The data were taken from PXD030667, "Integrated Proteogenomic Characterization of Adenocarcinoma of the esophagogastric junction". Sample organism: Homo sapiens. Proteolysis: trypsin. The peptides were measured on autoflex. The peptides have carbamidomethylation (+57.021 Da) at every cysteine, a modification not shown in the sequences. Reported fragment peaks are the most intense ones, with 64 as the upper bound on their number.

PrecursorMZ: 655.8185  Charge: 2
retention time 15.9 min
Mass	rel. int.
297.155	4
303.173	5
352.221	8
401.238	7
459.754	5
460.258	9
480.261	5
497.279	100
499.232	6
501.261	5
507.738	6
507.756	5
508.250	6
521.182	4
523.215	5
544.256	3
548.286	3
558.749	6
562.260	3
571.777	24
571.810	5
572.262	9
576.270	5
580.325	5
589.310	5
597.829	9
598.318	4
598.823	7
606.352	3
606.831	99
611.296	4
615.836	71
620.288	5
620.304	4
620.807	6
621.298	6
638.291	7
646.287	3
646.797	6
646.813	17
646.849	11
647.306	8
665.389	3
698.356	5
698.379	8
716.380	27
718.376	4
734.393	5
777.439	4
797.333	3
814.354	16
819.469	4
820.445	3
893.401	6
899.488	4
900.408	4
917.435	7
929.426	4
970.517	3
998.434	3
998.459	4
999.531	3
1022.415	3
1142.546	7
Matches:
1. APGAPPRS(ph)PPQR (confidence 99%)
Molecular formula: C53H88N19O18P
Theoretical neutral mass: 1309.6292 Da
Bonds covered: 6 of 11
Protein: Isoform 3 of Na(+)/H(+) exchange regulatory cofactor NHE-RF2 (NHERF2, Q15599-3)
Location: 13-24
Taxon: Homo sapiens
Precursor neutral mass: 1309.622 Da
Peaks accounted for:
mz,ion
297.155,b(4)
303.173,y(2)
480.261,y(4)-NH3
497.279,y(4)
499.232,y(8)-NH3++
507.756,y(8)++
571.777,y(10)++
606.831,precursor-H3PO4++
611.296,y(11)-H2O++
620.304,y(11)++
646.813,precursor-H2O++
647.306,precursor-NH3++
716.380,b(8)-H3PO4
797.333,b(8)-NH3
814.354,b(8)
819.469,y(7)-H3PO4
893.401,b(9)-H2O
900.408,y(7)-NH3
917.435,y(7)
1142.546,y(10)